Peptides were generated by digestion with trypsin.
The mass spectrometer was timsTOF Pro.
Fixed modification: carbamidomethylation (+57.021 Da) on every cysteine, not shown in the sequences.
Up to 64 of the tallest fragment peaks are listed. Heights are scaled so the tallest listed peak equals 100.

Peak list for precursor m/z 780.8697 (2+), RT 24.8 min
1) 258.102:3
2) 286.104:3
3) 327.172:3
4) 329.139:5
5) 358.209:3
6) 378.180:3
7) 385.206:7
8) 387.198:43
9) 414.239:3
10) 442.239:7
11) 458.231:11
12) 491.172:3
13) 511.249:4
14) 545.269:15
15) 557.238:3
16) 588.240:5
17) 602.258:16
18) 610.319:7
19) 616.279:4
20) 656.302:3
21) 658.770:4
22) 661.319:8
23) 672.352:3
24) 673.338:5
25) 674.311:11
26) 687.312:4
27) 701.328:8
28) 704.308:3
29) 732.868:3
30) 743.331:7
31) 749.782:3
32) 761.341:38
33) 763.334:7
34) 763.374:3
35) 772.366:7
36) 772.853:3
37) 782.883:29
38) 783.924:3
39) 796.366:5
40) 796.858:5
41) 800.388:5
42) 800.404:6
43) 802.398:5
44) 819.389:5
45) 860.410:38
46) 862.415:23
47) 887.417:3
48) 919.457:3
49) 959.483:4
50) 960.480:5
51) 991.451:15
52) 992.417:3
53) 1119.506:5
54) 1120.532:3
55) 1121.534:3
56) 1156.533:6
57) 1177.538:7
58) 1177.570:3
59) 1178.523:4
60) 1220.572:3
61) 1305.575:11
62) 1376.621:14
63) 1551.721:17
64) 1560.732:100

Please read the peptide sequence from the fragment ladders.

For the precursor at m/z 780.8697 in charge state 2+, the neutral mass is 1559.725 Da.

With water plus a proton (19.018) as the starting point, the y ladder from the C-terminus reads:
y(n) 387.198: +368.180 = a gap, left open
y(n) 458.231: +71.033 = A
y(n) 545.269: +87.038 = S
y(n) 674.311: +129.042 = E
y(n) 761.341: +87.030 = S
y(n) 860.410: +99.069 = V
y(n) 959.483: +99.073 = V
y(n) 1119.506: +160.023 = C(+57.02)
y(n) 1305.575: +186.069 = a gap that fits W, or A + D, or E + G (order open)
y(n) 1376.621: +71.046 = A
Intact peptide (MH+) less the final y ion: 184.11 = a gap that fits A + L/I (order open)

With a proton (1.007) as the starting point, the b ladder from the N-terminus reads:
b(n) 385.206: +384.199 = a gap, left open
b(n) 602.258: +217.052 = a gap that fits C(+57.02) + G (order open)
b(n) 701.328: +99.070 = V
b(n) 800.404: +99.076 = V
b(n) 887.417: +87.013 = S

From b 385.206, y 1305.575 and the neutral mass: 129.04 = E
From b 385.206, y 1119.506 and the neutral mass: 57.03 = G

These singly charged ions give only part of the sequence: (184.11 Da)AEGCVVSESA(368.180 Da).

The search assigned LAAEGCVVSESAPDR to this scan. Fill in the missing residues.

184.11 Da is LA, whose residues add up to 184.121.
368.180 Da is PDR, whose residues add up to 368.181.
The whole peptide comes to 1559.725 Da, against 1559.725 measured.

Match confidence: very high
Fragment matches: 385.206 is b4+, 387.198 is y3+, 458.231 is y4+, 545.269 is y5+, 602.258 is b6+, 656.302 is y6-H2O+, 674.311 is y6+, 701.328 is b7+, 743.331 is y7-H2O+, 761.341 is y7+, 772.366 is p-NH3++, 800.404 is b8+, 860.410 is y8+, 887.417 is b9+, 959.483 is y9+, 1119.506 is y10+, 1156.533 is b12-H2O+, 1305.575 is y12+, 1376.621 is y13+, 1560.732 is p+